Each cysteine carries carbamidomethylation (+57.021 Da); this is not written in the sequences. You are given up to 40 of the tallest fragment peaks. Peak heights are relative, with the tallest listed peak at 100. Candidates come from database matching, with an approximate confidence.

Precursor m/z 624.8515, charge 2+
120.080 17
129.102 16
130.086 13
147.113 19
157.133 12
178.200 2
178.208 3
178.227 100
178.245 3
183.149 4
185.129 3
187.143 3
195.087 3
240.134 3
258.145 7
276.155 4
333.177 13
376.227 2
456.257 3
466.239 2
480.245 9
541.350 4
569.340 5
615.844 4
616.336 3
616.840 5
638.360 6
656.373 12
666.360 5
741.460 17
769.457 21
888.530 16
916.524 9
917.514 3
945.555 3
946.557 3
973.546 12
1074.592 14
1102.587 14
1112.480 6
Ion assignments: 147.113 = y1, 276.155 = y2, 333.177 = y3, 480.245 = y4, 456.257 = b4, 569.340 = b5, 656.373 = b6, 769.457 = b7, 916.524 = b8, 973.546 = b9, 1102.587 = b10, 129.102 = y1-H2O, 130.086 = y1-NH3, 258.145 = y2-H2O, 1074.592 = y10-H2O, 638.360 = b6-H2O, 376.227 = b7-H2O++, 741.460 = a7, 888.530 = a8, 945.555 = a9, 615.844 = precursor-H2O++, 616.336 = precursor-NH3++, 120.080 = immonium F, 946.557 = a9 13C
Candidate: RELGISLFGEK, very strong
PTMs: none; Elemental formula: C56H93N15O17; Explained intensity: 60%; Backbone bonds with an ion: 7 of 10

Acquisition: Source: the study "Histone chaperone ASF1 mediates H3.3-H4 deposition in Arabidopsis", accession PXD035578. In terms of species, the sample is from Arabidopsis thaliana. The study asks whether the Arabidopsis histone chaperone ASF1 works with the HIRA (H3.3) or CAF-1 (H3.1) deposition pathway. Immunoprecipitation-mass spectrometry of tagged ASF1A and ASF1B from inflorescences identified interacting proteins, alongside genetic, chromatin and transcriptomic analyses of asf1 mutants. Proteins were proteolysed with trypsin. Fragmentation: HCD.